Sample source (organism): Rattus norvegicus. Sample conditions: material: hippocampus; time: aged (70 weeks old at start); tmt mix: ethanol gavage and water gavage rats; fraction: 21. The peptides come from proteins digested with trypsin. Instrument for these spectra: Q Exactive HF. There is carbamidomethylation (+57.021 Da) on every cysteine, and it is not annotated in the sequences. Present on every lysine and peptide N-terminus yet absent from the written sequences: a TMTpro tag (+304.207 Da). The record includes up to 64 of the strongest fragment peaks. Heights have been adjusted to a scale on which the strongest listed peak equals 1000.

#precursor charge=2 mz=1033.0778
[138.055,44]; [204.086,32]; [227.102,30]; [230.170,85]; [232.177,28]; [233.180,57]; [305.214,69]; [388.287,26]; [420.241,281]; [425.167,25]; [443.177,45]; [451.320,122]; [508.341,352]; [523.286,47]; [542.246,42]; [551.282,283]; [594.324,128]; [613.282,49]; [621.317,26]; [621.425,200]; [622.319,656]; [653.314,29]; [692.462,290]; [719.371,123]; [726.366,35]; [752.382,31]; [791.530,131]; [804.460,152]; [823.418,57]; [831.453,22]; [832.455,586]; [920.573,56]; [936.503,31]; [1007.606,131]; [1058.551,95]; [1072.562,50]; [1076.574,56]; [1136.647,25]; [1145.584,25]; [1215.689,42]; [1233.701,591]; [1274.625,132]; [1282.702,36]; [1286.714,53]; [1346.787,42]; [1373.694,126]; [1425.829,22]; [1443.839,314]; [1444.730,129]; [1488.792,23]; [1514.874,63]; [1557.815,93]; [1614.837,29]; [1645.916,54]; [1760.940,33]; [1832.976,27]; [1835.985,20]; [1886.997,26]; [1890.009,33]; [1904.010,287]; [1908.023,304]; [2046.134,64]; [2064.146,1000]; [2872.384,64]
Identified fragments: 451.320 y1, 508.341 y2, 621.425 y3, 692.462 y4, 791.530 y5, 920.573 y6, 1007.606 y7, 1136.647 y8, 1233.701 y9, 1346.787 y10, 1443.839 y11, 1514.874 y12, 1645.916 y13, 420.241 b1, 551.282 b2, 622.319 b3, 719.371 b4, 832.455 b5, 1058.551 b7, 1145.584 b8, 1274.625 b9, 1373.694 b10, 1444.730 b11, 1557.815 b12, 1614.837 b13, 1215.689 y9-H2O, 1425.829 y11-H2O, 523.286 a2, 594.324 a3, 804.460 a5, 227.102 internal PE, 443.177 internal PESE, 542.246 internal PESEV, 613.282 internal PESEVA, 653.314 internal PLPESE, 305.214 tag ion
Rank 1: DMAPLPESEVALGK 0.99
Mods: only the fixed ones
Formula: C79[13C]14H155N17[15N]4O28S
Calculated monoisotopic mass: 2064.1422 Da
Error: -0.6 ppm
Share of listed intensity explained: 68%
Cleavages seen: 13 of 13
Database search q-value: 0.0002
Neutral mass: 2064.141 Da
Residues whose order the peaks leave open: none